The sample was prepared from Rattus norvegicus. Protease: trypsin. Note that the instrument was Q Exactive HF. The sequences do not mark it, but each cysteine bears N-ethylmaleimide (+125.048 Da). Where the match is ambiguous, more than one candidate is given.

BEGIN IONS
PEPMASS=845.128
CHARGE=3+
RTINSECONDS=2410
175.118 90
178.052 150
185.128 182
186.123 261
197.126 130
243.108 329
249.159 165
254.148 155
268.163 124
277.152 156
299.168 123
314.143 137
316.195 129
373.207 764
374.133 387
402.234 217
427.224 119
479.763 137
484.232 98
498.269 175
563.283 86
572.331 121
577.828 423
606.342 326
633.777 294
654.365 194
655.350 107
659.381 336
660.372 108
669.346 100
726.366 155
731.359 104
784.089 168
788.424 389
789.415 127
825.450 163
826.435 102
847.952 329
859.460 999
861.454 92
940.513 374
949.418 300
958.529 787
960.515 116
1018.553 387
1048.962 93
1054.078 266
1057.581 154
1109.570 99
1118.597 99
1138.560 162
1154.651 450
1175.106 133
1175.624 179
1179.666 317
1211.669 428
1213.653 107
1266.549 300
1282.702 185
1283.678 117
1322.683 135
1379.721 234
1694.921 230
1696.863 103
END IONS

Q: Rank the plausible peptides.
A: AINQAGVGKPSDLAGPVVAETRPGTK 99%

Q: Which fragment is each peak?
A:
b2 185.128
internal GK 186.123
internal PV 197.126
internal NQ 243.108
internal GPV 254.148
b3 299.168
internal NQA 314.143
y4 402.234
b4 427.224
y9++ 479.763
b5 498.269
y11++ 577.828
y12++ 606.342
b7 654.365
y6 659.381
y7 788.424
y17++ 847.952
y8 859.460
y19++ 940.513
y9 958.529
y21++ 1018.553
y22++ 1054.078
y10 1057.581
y11 1154.651
y12 1211.669
y13 1282.702
b14 1322.683
b15 1379.721
y17 1694.921

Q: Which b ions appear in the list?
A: b2, b3, b4, b5, b7, b14 and b15.